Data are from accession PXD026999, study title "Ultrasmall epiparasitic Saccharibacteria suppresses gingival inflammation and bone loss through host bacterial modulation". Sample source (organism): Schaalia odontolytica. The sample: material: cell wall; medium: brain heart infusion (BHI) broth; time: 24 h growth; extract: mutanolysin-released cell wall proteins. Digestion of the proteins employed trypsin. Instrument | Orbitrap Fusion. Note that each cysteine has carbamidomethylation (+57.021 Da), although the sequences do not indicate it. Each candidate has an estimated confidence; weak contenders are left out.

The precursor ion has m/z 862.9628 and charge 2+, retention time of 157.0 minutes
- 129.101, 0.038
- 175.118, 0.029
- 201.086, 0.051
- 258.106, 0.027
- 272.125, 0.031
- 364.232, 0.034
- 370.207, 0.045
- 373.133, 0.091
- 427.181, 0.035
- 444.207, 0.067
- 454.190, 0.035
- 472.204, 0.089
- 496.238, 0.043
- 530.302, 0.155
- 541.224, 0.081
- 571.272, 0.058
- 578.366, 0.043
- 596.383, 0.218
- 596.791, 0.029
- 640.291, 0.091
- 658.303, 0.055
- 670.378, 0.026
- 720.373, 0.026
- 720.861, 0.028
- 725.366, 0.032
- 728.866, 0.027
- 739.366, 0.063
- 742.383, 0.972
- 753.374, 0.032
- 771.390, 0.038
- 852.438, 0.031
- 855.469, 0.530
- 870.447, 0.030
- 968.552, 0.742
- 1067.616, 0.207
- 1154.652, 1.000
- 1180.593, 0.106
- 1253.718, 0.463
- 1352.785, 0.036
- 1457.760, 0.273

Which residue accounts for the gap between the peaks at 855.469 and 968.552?
Difference 113.083, in line with leucine or isoleucine (L/I) (residue mass 113.084).

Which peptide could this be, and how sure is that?
AEGDVVSVLLPDQVQR
Assignment confidence: 99%
Next best: n/a

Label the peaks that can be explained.
175.118 -> y1+; 530.302 -> y4+; 742.383 -> y6+; 855.469 -> y7+; 968.552 -> y8+; 1067.616 -> y9+; 1154.652 -> y10+; 1253.718 -> y11+; 1352.785 -> y12+; 201.086 -> b2+; 258.106 -> b3+; 373.133 -> b4+; 472.204 -> b5+; 571.272 -> b6+; 658.303 -> b7+; 870.447 -> b9+; 725.366 -> y6-NH3+; 454.190 -> b5-H2O+; 640.291 -> b7-H2O+; 739.366 -> b8-H2O+; 852.438 -> b9-H2O+; 444.207 -> a5+; 272.125 -> GDV internal